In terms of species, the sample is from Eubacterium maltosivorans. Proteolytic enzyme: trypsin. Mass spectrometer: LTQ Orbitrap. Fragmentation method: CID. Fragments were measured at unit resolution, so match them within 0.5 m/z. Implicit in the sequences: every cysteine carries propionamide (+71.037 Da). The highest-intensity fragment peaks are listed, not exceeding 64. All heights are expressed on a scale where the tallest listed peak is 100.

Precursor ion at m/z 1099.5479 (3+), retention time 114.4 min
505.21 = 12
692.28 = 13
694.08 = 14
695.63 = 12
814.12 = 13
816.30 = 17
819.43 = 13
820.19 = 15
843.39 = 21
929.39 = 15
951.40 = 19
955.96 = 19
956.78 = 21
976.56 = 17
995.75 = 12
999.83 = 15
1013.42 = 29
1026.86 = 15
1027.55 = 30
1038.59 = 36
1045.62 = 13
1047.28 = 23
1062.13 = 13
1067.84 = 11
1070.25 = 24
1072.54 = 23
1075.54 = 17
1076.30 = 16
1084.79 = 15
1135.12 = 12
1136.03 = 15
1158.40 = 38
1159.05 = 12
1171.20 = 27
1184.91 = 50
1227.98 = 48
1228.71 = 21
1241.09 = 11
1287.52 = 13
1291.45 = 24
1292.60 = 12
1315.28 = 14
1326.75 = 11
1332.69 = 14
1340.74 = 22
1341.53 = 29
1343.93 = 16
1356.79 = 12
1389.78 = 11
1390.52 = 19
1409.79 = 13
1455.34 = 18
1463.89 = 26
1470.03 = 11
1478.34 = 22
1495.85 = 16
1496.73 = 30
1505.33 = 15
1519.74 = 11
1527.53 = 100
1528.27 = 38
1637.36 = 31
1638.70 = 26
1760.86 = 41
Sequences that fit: {"IAGEFVAQLKEEGVCDGAHIMAIGAEENVPK": "99%"}
Error: +0.1 ppm
Bond coverage: 13 of 30
Species: Eubacterium maltosivorans
Order taken from the database: I1-A2, A7-Q8, K10-D16, G17-I20, G24-V29, P30-K31
Marked peaks: y8+ (843.39) | y10+ (1027.55) | y11+ (1158.40) | y22++ (1184.91) | y23++ (1241.09) | y25++ (1340.74) | y26++ (1390.52) | y27++ (1463.89) | y28++ (1528.27) | y29+++ (1038.59) | b8+ (816.30) | b9+ (929.39) | b16+ (1760.86) | b20++ (1070.25) | b21++ (1136.03) | b22++ (1171.20) | b23++ (1227.98) | b29++ (1527.53) | b19++ or y28-H2O+++ (1013.42)